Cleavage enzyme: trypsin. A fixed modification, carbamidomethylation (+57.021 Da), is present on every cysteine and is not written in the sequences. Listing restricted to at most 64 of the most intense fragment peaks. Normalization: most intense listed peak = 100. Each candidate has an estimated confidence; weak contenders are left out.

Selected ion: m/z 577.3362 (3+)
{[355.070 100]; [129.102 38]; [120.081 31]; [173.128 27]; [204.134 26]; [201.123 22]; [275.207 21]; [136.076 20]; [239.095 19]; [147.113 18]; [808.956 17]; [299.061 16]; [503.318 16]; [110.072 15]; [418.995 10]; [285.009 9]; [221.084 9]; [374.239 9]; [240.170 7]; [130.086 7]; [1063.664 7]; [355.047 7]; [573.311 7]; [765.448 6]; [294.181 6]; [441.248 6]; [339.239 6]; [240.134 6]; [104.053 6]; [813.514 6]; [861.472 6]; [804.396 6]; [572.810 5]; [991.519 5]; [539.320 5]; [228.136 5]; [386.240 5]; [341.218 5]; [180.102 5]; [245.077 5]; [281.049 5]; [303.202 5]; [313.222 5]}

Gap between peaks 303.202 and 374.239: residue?
The interval measures 71.037 and matches alanine (A), residue mass 71.037.

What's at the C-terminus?
Lysine, written K.

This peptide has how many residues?
It contains 16 residues.

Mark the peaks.
147.113 y1+ +K | 204.134 y2+ +G | 303.202 y3+ +V | 374.239 y4+ +A | 813.514 y8+ | 1063.664 y10+ +HI | 765.448 y14++ | 808.956 y15++ +S | 201.123 b2+ +IS | 804.396 b7+ | 572.810 b10++ +IVQ | 129.102 y1-H2O+ | 130.086 y1-NH3+ | 173.128 a2+ | 228.136 AVG internal | 341.218 IVQ internal | 110.072 Imm-H | 573.311 b10++ M+1

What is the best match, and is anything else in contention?
  ISISEHHIVQIVAVGK	99%

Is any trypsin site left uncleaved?
It has none.

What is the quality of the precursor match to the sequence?
Theoretical m/z = 577.3368, thus error = -1.1 ppm.

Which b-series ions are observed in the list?
b2, b7 and b10.

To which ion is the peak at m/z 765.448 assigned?
What appears at m/z 765.448 is y14++, namely the last 14 residues (ISEHHIVQIVAVGK), charge 2+.